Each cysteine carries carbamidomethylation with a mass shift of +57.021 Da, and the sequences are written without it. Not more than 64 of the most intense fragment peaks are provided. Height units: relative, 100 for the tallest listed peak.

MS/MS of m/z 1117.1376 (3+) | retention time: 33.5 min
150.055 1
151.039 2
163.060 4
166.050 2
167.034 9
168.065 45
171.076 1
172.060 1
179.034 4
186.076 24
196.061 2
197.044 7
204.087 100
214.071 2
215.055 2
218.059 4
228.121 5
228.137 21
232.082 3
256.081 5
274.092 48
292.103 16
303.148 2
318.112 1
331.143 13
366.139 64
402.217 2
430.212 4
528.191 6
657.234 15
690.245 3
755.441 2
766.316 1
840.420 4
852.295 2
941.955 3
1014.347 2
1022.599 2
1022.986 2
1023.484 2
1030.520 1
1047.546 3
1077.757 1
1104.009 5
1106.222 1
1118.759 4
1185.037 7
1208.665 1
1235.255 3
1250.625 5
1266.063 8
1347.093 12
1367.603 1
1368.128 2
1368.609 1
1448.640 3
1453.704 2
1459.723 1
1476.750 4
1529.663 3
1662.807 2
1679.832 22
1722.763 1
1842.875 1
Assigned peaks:
- 1047.546: y9
- 218.059: b2
- 331.143: b3
- 430.212: b4
- 1030.520: y9-NH3
- 303.148: a3
- 402.217: a4
- 168.065: HexNAc-2H2O
- 186.076: HexNAc-H2O
- 204.087: HexNAc
- 274.092: NeuAc-H2O
- 292.103: NeuAc
- 366.139: HexHexNAc
- 528.191: Hex2HexNAc
- 657.234: HexHexNAcNeuAc
- 840.420: Y1(2+)
- 941.955: Y2(2+)
- 1022.986: Y3(2+)
- 1104.009: Y4(2+)
- 1185.037: Y5(2+)
- 1476.750: Y0
- 1679.832: Y1
- 1023.484: Y3(2+) iso1
Shortlist: {"CGLVPVLAENYN[+1872.6505]K": "fairly confident"}
Elemental formula: C136H221N21O73S; Error: -1.1 ppm; Share of listed intensity explained: 74%; Bonds covered: 3 of 12; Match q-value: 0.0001; Observed mass: 3348.391 Da; Residues whose order the peaks leave open: C1-G2, P5-K13

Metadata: Sample conditions: material: serum. Protease for the digest: trypsin. Precursor fragmentation: HCD.